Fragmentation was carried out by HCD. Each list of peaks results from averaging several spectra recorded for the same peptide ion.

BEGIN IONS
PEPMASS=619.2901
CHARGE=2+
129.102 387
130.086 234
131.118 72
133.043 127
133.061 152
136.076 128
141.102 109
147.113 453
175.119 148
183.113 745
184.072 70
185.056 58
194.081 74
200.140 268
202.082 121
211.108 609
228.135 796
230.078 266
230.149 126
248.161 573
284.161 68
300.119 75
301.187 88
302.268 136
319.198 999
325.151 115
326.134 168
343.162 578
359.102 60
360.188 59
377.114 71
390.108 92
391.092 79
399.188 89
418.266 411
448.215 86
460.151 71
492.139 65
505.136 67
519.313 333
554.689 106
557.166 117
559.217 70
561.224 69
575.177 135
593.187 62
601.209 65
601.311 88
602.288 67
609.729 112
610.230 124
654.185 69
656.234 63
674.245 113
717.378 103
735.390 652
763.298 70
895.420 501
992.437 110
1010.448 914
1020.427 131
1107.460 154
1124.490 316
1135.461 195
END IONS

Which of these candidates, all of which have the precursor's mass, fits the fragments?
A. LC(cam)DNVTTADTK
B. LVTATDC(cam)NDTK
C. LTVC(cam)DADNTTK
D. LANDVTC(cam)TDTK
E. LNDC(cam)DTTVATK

E

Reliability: 0.99
Matched peaks:
m/z 129.102: y1-H2O
m/z 130.086: y1-NH3
m/z 133.043: Imm-C(cam)
m/z 147.113: y1
m/z 200.140: a2
m/z 202.082: int(ND-CO)
m/z 211.108: b2-NH3
m/z 228.135: b2
m/z 230.078: int(ND)
m/z 230.149: y2-H2O
m/z 248.161: y2
m/z 301.187: y3-H2O
m/z 319.198: y3
m/z 325.151: b3-H2O
m/z 326.134: b3-NH3
m/z 343.162: b3
m/z 359.102: int(C(cam)DT-H2O)
m/z 377.114: int(C(cam)DT)
m/z 390.108: int(NDC(cam))
m/z 391.092: int(DC(cam)D)
m/z 418.266: y4
m/z 448.215: y8++
m/z 492.139: int(DC(cam)DT)
m/z 505.136: int(NDC(cam)D)
m/z 519.313: y5
m/z 717.378: y7-H2O
m/z 735.390: y7
m/z 895.420: y8
m/z 992.437: y9-H2O
m/z 1010.448: y9
m/z 1107.460: y10-NH3
m/z 1124.490: y10